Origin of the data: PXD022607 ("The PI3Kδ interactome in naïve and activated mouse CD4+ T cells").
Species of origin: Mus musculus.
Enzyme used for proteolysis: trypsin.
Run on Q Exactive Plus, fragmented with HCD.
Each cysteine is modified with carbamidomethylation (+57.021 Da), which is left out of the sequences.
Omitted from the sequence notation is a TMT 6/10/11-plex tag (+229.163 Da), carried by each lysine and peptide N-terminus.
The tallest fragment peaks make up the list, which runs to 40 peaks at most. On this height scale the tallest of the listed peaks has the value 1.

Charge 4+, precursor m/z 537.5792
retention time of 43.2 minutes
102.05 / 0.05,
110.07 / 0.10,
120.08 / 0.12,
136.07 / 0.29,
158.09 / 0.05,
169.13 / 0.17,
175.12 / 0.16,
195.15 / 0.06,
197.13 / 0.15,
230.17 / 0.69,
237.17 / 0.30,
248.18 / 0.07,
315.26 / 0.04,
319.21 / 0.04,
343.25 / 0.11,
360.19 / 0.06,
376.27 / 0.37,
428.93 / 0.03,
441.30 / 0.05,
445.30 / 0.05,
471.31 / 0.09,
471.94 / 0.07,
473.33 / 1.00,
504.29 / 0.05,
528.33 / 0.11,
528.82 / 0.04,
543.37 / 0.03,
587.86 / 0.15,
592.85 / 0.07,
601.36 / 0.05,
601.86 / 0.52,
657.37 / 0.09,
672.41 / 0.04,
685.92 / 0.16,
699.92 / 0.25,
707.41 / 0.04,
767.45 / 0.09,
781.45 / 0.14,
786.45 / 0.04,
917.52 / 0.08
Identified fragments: 102.05 imm. E, 136.07 imm. Y, 169.13 internal PV-28, 197.13 internal PV, 230.17 intact tag, 237.17 y2(2+), 315.26 a1, 343.25 b1, 360.19 internal PVY, 376.27 y1, 471.31 b2, 473.33 y2, 528.33 b3, 592.85 b7-18(2+), 601.86 b7(2+), 657.37 b4, 699.92 b9(2+), 781.45 b10(2+)
Best match: LQGESTKPVYIPK
Confidence in the match: 99%
PTMs: only the fixed ones
Calculated monoisotopic mass: 2146.2970 Da
Mass error: -4.3 ppm
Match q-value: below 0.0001
Organism: Mus musculus
Observed mass: 2146.288 Da